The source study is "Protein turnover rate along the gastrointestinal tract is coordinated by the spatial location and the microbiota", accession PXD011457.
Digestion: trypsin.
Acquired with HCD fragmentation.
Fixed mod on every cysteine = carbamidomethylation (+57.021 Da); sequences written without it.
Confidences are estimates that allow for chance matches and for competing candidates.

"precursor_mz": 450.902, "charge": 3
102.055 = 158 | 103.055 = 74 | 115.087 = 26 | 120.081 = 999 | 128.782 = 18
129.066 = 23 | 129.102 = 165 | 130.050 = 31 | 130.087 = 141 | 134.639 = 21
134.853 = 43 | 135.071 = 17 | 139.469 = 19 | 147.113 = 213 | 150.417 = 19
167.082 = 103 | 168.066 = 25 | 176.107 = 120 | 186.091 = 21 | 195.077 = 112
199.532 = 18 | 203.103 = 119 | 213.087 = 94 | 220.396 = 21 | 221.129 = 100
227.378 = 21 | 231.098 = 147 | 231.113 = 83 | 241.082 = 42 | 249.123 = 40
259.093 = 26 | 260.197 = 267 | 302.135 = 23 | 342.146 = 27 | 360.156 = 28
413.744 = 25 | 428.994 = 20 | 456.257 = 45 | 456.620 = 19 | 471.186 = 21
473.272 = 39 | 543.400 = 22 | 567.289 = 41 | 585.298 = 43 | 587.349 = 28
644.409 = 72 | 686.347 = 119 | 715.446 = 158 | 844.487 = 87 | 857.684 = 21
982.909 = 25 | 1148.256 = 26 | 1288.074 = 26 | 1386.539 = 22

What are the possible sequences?
EEFTEALRDLK (almost certain)

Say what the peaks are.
[(102.055, "a1+"), (120.081, "Imm-F"), (129.102, "y1-H2O+"), (130.087, "y1-NH3+"), (147.113, "y1+"), (221.129, "internal FT-CO"), (231.098, "a2+"), (231.113, "internal FT-H2O"), (241.082, "b2-H2O+"), (249.123, "internal FT"), (259.093, "b2+"), (260.197, "y2+"), (302.135, "internal TEA"), (413.744, "y7-H2O++"), (456.257, "internal ALRD"), (473.272, "y8++"), (644.409, "y5+"), (715.446, "y6+"), (844.487, "y7+")]

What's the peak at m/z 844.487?
The peak at m/z 844.487 is y7+: the last 7 residues (EALRDLK), charge 1+.